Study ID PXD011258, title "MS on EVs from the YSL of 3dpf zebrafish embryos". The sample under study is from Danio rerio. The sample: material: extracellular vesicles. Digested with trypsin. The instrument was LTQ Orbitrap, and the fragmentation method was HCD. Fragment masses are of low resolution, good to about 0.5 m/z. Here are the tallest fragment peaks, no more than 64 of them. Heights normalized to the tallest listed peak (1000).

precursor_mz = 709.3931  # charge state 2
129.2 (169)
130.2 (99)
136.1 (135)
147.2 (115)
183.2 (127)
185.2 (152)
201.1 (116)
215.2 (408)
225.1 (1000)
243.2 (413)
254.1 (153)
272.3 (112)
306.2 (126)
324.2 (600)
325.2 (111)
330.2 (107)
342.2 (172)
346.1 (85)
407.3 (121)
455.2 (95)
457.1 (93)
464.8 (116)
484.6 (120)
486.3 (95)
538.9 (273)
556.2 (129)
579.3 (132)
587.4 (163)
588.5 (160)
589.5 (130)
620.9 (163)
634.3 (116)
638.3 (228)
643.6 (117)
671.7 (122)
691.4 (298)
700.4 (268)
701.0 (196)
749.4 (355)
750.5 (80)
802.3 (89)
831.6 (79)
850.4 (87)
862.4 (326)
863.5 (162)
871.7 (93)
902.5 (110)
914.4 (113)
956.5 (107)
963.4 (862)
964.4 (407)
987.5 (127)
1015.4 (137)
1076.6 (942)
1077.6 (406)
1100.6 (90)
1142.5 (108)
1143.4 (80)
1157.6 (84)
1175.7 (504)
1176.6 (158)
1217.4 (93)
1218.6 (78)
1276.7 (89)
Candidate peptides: {"[+42.0106]-VTVITLDTKEEK": 0.60}
Assigned peaks: b2-18 (225.1) | y9 (1076.6) | y8 (963.4) | b3-18 (324.2) | y10 (1175.7) | b2 (243.2) | a2 (215.2) | y8+i (964.4) | y9+i (1077.6) | y6 (749.4) | y7 (862.4) | y9^2 (538.9) | precursor-18^2 (700.4) | b3 (342.2) | y1-18 (129.2) | y7+i (863.5) | y10+i (1176.6) | b5 (556.2) | y5 (634.3) | y1 (147.2) | b10 (1142.5) | b4 (455.2) | y11 (1276.7) | y10-18 (1157.6) | y6+i (750.5) | b10+i (1143.4)